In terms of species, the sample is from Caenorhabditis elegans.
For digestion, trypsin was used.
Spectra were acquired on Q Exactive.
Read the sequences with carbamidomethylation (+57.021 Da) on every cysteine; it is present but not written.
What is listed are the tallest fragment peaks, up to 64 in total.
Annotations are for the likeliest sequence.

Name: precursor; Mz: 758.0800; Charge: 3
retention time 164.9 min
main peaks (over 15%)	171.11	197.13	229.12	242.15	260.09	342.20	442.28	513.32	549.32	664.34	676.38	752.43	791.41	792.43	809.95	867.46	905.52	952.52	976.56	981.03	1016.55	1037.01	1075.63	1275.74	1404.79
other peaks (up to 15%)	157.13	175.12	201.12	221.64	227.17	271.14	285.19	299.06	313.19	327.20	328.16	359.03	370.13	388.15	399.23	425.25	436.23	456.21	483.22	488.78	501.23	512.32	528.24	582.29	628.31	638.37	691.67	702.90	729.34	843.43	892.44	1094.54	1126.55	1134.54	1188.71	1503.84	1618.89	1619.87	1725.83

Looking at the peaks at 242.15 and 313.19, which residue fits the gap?
Subtraction gives 71.04, which matches the residue mass of alanine (A) (71.04).

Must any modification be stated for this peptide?
No, none.

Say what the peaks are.
175.12: y1 | 436.23: y3 | 549.32: y4 | 664.34: y5 | 792.43: y6 | 905.52: y7 | 976.56: y8 | 488.78: y8 2+ | 1075.63: y9 | 1188.71: y10 | 1275.74: y11 | 638.37: y11 2+ | 1404.79: y12 | 702.90: y12 2+ | 1503.84: y13 | 752.43: y13 2+ | 1618.89: y14 | 809.95: y14 2+ | 242.15: b3 | 313.19: b4 | 285.19: a4

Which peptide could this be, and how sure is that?
AAVAGGLNDVESLVALKDLFNR - firm, 98%

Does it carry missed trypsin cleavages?
1 (after K17).

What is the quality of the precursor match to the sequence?
Computed m/z 758.0814, giving -1.8 ppm error.

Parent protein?
NADH-ubiquinone oxidoreductase 75 kDa subunit, mitochondrial (nuo-5, Q9N4Y8), residues 342 to 363.